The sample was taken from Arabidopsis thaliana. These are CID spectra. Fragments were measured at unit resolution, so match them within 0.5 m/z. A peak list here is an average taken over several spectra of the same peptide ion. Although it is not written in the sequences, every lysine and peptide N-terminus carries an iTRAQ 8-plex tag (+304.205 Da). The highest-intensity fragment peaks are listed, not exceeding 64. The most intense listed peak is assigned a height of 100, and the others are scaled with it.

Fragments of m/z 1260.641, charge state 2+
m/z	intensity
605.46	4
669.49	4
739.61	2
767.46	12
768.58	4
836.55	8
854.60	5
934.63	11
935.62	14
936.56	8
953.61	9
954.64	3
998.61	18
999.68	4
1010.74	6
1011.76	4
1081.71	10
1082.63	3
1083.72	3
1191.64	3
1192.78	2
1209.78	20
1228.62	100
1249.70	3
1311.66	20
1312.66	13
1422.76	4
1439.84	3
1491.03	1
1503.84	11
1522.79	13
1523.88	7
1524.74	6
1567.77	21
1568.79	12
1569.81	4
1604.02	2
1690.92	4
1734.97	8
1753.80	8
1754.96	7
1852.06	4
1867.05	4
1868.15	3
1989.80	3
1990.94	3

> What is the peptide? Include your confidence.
{"YWLSVGAQPTDTVESM(ox)LFR": "99%"}

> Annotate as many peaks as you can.
y14: 1567.77
y11: 1311.66
b8: 1209.78
y8: 998.61
b5-H2O: 935.62
y11 isotope: 1312.66
b11: 1522.79
b3: 767.46
y14 isotope: 1568.79
b7: 1081.71
b5: 953.61
b5-H2O isotope: 936.56
y16: 1753.80
b4-H2O: 836.55
b11 isotope: 1523.88
y16 isotope: 1754.96
b6: 1010.74
b4: 854.60
y5: 669.49
y8 isotope: 999.68
y17: 1867.05
b14: 1852.06
y12-NH3: 1422.76
b3 isotope: 768.58
b6 isotope: 1011.76
y12: 1439.84
b7 isotope: 1082.63
b5 isotope: 954.64
b8-H2O: 1191.64
y17 isotope: 1868.15
a3: 739.61

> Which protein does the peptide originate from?
Small ribosomal subunit protein bS16cy (RPS16-1, O65686), residues 61 to 79.